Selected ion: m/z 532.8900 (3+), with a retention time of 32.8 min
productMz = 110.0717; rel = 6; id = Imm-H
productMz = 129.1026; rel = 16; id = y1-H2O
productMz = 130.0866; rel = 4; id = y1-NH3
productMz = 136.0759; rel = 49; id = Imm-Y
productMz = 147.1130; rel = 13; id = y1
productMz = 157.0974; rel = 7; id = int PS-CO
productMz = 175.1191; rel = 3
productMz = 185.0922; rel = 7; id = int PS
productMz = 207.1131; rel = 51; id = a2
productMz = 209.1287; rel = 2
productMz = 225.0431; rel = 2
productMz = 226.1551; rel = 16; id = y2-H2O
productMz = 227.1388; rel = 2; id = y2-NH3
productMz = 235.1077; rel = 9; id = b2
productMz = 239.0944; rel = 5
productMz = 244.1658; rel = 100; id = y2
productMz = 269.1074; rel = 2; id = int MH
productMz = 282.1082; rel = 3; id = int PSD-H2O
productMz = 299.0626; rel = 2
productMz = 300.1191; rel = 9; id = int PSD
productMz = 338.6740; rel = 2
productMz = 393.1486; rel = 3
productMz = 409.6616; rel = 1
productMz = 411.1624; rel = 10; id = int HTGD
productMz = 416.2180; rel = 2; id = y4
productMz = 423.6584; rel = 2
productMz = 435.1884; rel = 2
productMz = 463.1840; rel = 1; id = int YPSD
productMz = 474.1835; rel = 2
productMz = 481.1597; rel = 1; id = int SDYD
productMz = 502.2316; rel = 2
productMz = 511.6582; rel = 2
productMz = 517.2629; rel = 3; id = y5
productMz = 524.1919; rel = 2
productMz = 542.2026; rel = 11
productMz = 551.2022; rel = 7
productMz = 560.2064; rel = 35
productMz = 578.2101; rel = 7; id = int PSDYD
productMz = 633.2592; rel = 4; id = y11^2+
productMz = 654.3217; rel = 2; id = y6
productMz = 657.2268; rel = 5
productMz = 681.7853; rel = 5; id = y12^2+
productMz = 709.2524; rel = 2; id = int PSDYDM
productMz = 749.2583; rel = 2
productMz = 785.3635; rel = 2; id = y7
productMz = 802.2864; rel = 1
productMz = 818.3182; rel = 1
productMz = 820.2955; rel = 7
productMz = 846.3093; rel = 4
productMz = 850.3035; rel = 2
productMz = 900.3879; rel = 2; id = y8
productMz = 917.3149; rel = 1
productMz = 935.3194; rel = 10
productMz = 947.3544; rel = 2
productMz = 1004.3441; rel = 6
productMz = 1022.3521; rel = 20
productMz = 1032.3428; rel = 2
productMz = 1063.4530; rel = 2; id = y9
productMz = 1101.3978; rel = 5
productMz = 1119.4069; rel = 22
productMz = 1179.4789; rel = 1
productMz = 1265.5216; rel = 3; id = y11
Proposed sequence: AYPSDYDMHTGDPK
Reliability: very likely, 90%
Alternatives: nothing close
Elemental formula: C69H97N17O25S
Mass error: -5.0 ppm
Explained intensity: 66%
Bond coverage: 10 of 13
From protein: Eukaryotic translation initiation factor 3 subunit L (EIF3L, Q9Y262)
Protein positions: 18-31
Precursor neutral mass: 1595.648 Da

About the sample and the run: The sample under study is from Homo sapiens. Ion dissociation was performed by HCD.